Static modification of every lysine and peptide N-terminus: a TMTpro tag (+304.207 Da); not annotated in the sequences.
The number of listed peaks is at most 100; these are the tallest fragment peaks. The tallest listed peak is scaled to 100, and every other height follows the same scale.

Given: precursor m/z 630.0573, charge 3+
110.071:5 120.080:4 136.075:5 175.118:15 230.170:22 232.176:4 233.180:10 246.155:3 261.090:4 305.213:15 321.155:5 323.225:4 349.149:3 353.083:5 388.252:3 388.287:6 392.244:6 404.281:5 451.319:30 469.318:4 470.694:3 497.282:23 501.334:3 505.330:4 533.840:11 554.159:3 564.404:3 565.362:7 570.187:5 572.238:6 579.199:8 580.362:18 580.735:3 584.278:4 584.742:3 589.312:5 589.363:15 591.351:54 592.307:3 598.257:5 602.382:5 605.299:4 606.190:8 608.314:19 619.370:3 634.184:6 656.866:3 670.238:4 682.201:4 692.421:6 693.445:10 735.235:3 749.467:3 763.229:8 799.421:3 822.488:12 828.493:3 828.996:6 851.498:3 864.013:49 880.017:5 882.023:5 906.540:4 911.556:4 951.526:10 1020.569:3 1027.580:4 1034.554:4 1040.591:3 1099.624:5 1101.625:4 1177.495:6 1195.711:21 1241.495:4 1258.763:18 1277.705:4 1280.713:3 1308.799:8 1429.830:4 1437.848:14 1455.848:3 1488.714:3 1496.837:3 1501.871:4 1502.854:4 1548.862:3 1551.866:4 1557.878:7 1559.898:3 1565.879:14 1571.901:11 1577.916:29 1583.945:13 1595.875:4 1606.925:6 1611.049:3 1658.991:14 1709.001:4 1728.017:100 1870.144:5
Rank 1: SLKEELEK
Estimated probability: 90%
Runners-up: none close
Mods: only the fixed ones
Mass error: +0.1 ppm
Order taken from the database: none
Matched peaks: y1 451.319; y2 580.362; y3 693.445; y4 822.488; y5 951.526; y6²⁺ 692.421; b1 392.244; b2 505.330; b3²⁺ 469.318; b4²⁺ 533.840; b5 1195.711; b6 1308.799; b7 1437.848; tag ion 305.213

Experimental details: The sample derives from Mus musculus. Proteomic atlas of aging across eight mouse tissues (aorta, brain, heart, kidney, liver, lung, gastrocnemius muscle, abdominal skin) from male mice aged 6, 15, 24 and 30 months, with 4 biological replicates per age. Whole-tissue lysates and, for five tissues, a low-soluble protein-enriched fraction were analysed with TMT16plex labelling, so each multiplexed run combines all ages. Sample conditions: strain: C57BL/6J; genotype: wild type; mixed in run: ages 6, 15, 24 and 30 months. Protease used: trypsin. Acquisition instrument: Orbitrap Fusion Lumos.